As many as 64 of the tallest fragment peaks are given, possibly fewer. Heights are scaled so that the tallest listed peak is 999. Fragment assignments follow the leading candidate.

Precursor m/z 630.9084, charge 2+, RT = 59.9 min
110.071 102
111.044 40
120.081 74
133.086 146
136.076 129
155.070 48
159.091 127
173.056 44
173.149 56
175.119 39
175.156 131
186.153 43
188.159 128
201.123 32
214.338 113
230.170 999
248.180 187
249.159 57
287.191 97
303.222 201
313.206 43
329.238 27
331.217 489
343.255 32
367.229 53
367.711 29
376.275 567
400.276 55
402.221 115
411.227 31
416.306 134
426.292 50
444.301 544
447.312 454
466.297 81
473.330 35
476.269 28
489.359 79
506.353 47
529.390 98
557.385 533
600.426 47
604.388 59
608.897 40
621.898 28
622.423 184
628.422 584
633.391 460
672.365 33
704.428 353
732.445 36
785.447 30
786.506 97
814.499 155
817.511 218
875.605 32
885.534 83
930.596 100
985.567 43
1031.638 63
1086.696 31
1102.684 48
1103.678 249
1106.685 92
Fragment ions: 159.091 imm W; 230.170 cleaved tag; 303.222 a(1); 331.217 b(1); 376.275 y(1); 416.306 a(2); 426.292 b(2)-H2O; 444.301 b(2); 447.312 y(2); 529.390 a(3); 557.385 b(3); 600.426 a(4); 621.898 precursor-H2O++; 628.422 b(4); 633.391 y(3); 704.428 y(4); 786.506 a(5); 814.499 b(5); 817.511 y(5); 885.534 b(6); 930.596 y(6)
Top candidate: [+229.1629]-TLLAWAK[+229.1629]
Confidence: very strong, 99%
Modified residues: a TMT 6/10/11-plex tag on the N-terminus and a TMT 6/10/11-plex tag on K7
Molecular formula: C55[13C]8H103N11[15N]2O13
Precursor error: +1.2 ppm
Explained intensity: 67%
Backbone bonds with an ion: 6 of 6
Residues whose order the peaks leave open: none

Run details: Digestion was done with trypsin.